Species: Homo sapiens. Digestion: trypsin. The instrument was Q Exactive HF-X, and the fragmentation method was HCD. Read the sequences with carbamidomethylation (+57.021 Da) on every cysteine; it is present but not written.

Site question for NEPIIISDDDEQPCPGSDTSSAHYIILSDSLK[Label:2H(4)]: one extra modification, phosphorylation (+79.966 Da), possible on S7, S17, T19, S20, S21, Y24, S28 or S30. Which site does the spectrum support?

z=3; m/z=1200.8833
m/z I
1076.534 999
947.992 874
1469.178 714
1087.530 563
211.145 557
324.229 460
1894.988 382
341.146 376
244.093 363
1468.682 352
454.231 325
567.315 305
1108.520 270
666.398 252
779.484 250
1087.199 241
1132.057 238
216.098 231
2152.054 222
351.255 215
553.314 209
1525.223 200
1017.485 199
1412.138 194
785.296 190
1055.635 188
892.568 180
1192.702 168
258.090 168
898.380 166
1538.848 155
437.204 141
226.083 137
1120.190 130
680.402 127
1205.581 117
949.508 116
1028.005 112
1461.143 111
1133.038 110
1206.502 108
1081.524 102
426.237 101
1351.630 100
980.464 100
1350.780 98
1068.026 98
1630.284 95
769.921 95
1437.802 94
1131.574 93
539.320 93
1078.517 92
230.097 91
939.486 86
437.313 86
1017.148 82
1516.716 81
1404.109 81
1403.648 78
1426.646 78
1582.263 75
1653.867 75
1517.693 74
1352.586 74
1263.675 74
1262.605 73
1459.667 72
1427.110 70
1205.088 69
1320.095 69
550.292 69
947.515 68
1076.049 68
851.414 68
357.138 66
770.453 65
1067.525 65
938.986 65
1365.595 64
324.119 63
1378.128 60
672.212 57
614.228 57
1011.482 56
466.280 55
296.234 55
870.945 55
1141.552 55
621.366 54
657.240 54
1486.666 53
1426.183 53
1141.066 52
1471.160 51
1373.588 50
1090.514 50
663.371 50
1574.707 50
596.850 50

Site: S7. Peptide: NEPIIIS[Phospho]DDDEQPCPGSDTSSAHYIILSDSLK[Label:2H(4)]. Compatible with y18++ at 947.992, y20++ at 1076.534 and y18 at 1894.988: S7. Not compatible: S17. On the basis of y18++ at 947.992, y20++ at 1076.534 and y18 at 1894.988, the site that fits is S7, not T19. What is seen for y18++ at 947.992, y20++ at 1076.534 and y18 at 1894.988 fits S7 and does not fit S20.

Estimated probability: 99%
Assignments: 351.255 is y3 +SLK[Label:2H(4)] | 466.280 is y4 +D | 553.314 is y5 +S | 666.398 is y6 +L | 779.484 is y7 +I | 892.568 is y8 +I | 1055.635 is y9 +Y | 1192.702 is y10 +H | 596.850 is y10++ | 1350.780 is y12 +SA | 1437.802 is y13 +S | 1538.848 is y14 +T | 769.921 is y14++ | 1653.867 is y15 +D | 870.945 is y16++ +S | 1894.988 is y18 +PG | 947.992 is y18++ | 1028.005 is y19++ +C | 2152.054 is y20 +P | 1076.534 is y20++ | 1205.088 is y22++ +EQ | 1262.605 is y23++ +D | 1320.095 is y24++ +D | 1461.143 is y26++ +S[Phospho]D | 244.093 is b2 +NE | 341.146 is b3 +P | 454.231 is b4 +I | 567.315 is b5 +I | 680.402 is b6 +I | 938.986 is y18-H2O++ | 939.486 is y18-NH3++ | 1067.525 is y20-H2O++ | 1068.026 is y20-NH3++ | 1131.574 is y21-H2O++ | 1132.057 is y21-NH3++ | 1412.138 is y26-H3PO4++ | 1468.682 is y27-H3PO4++ | 1525.223 is y28-H3PO4++ | 1630.284 is y30-H3PO4++ | 226.083 is b2-H2O | 324.119 is b3-NH3 | 437.204 is b4-NH3 | 550.292 is b5-NH3 | 663.371 is b6-NH3 | 216.098 is a2 | 426.237 is a4 | 539.320 is a5 | 211.145 is int PI | 230.097 is int PC-CO | 258.090 is int PC | 324.229 is int PII | 437.313 is int PIII | 614.228 is int PCPGSD | 1205.581 is y22++ isotope | 1469.178 is y27-H3PO4++ isotope